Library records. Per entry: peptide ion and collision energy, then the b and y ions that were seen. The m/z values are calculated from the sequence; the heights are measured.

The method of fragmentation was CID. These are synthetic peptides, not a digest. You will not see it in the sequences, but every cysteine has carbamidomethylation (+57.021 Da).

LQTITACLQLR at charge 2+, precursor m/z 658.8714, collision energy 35
- [242.1499, 27] <b2>
- [288.2030, 12] <y2>
- [343.1976, 17] <b3>
- [345.1918, 1] <y5^2+>
- [416.2616, 17] <y3>
- [431.2342, 2] <y7^2+>
- [456.2816, 12] <b4>
- [487.7762, 1] <y8^2+>
- [529.3456, 33] <y4>
- [538.3000, 6] <y9^2+>
- [557.3293, 8] <b5>
- [602.3293, 8] <y10^2+>
- [628.3665, 13] <b6>
- [689.3763, 36] <y5>
- [760.4134, 39] <y6>
- [788.3971, 6] <b7>
- [861.4611, 96] <y7>
- [901.4811, 6] <b8>
- [974.5452, 30] <y8>
- [1029.5398, 7] <b9>
- [1075.5929, 100] <y9>
- [1142.6238, 6] <b10>

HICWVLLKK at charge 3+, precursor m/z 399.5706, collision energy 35
- [126.0788, 2] <b2^2+>
- [138.1075, 3] <y2^2+>
- [147.1128, 20] <y1>
- [206.0941, 2] <b3^2+>
- [251.1503, 11] <b2>
- [251.1916, 11] <y4^2+>
- [275.2078, 8] <y2>
- [299.1338, 30] <b4^2+>
- [348.6679, 13] <b5^2+>
- [388.2918, 93] <y3>
- [393.7654, 100] <y6^2+>
- [405.2100, 4] <b6^2+>
- [411.1809, 8] <b3>
- [461.7520, 49] <b7^2+>
- [501.3759, 39] <y4>
- [530.3228, 7] <y8^2+>
- [597.2602, 18] <b4>
- [600.4443, 11] <y5>
- [696.3286, 9] <b5>
- [786.5236, 1] <y6>
- [809.4127, 1] <b6>
- [922.4968, 1] <b7>
- [946.5543, 1] <y7>

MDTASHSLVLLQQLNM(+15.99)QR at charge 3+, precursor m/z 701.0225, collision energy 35
- [225.6101, 1] <y3^2+>
- [247.0747, 1] <b2>
- [282.6316, 1] <y4^2+>
- [303.1775, 12] <y2>
- [322.1288, 1] <b6^2+>
- [339.1736, 3] <y5^2+>
- [348.1224, 1] <b3>
- [403.2029, 8] <y6^2+>
- [419.1595, 1] <b4>
- [422.1869, 1] <b8^2+>
- [450.2129, 28] <y3>
- [467.2322, 13] <y7^2+>
- [471.7211, 3] <b9^2+>
- [506.1915, 5] <b5>
- [523.7742, 17] <y8^2+>
- [528.2631, 18] <b10^2+>
- [564.2559, 98] <y4>
- [580.3162, 9] <y9^2+>
- [584.8052, 38] <b11^2+>
- [629.8505, 4] <y10^2+>
- [643.2504, 5] <b6>
- [648.8345, 43] <b12^2+>
- [677.3399, 57] <y5>
- [686.3925, 8] <y11^2+>
- [712.8638, 32] <b13^2+>
- [730.2825, 2] <b7>
- [769.4058, 100] <b14^2+>
- [798.4379, 1] <y13^2+>
- [805.3985, 45] <y6>
- [826.4272, 36] <b15^2+>
- [841.9540, 2] <y14^2+>
- [843.3665, 9] <b8>
- [877.4725, 3] <y15^2+>
- [899.9449, 49] <b16^2+>
- [927.9963, 9] <y16^2+>
- [933.4571, 33] <y7>
- [942.4349, 34] <b9>
- [985.5098, 3] <y17^2+>
- [1046.5411, 6] <y8>
- [1055.5190, 38] <b10>
- [1159.6252, 2] <y9>
- [1168.6030, 23] <b11>
- [1258.6936, 1] <y10>
- [1296.6616, 7] <b12>
- [1424.7202, 1] <b13>
- [1537.8043, 1] <b14>
- [1595.8687, 1] <y13>
- [1798.8826, 1] <b16>